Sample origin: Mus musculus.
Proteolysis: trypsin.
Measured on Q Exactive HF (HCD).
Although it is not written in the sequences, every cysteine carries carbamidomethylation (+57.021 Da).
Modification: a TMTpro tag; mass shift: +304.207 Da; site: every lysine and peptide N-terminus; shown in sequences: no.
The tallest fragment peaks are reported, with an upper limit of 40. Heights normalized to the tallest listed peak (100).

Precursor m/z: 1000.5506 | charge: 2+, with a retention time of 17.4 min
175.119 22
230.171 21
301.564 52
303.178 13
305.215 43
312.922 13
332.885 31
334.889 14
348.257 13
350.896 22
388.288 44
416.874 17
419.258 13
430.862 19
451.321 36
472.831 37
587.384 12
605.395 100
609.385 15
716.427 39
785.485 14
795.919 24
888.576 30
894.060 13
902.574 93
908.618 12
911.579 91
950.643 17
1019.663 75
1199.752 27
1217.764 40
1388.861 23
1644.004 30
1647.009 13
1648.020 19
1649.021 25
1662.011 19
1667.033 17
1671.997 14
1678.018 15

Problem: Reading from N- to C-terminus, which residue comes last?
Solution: Lysine (K)

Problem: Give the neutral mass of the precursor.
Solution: Taking the proton mass 1.00728 off the m/z and then multiplying by 2 gives 1999.087 Da.

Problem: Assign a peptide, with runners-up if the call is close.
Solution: GKRS(+79.97)PT(+79.97)PGK (confidence 99%)

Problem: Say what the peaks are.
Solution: 451.321: y1, 605.395: y3, 950.643: b3, 587.384: y3-H2O, 785.485: y5-H3PO4, 1019.663: b4-H3PO4, 305.215: cleaved tag